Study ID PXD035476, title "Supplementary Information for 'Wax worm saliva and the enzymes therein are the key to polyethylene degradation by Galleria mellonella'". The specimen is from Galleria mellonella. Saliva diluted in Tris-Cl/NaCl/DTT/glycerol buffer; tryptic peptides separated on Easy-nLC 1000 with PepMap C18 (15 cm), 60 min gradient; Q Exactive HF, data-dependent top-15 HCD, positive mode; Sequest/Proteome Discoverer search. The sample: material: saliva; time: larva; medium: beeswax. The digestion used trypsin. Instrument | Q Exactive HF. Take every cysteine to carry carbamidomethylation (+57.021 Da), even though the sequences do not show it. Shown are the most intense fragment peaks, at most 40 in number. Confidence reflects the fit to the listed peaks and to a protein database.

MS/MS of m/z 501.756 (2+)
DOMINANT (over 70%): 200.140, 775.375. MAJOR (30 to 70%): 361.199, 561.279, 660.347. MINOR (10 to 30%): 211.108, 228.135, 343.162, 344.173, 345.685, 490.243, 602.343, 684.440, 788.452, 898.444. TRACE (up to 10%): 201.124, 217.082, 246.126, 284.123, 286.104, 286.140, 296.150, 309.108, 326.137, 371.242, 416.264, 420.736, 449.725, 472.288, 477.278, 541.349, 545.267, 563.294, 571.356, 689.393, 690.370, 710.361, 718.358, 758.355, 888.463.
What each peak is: 361.199 y2 +WR, 490.243 y3 +E, 561.279 y4 +A, 660.347 y5 +V, 775.375 y6 +D, 888.463 y7 +L, 228.135 b2 +NL, 343.162 b3 +D, 344.173 y2-NH3, 758.355 y6-NH3, 211.108 b2-NH3, 326.137 b3-NH3, 200.140 a2, 286.140 int DVA
Leading candidate: NLDVAEWR (prob. 0.99)
Modified residues: none
Theoretical neutral mass: 1001.4930 Da
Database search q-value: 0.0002
From protein: Hemocytin (LOC113515727, A0ABM3N1K1)
Taxon: Galleria mellonella
Stretches of unproven order: W7-R8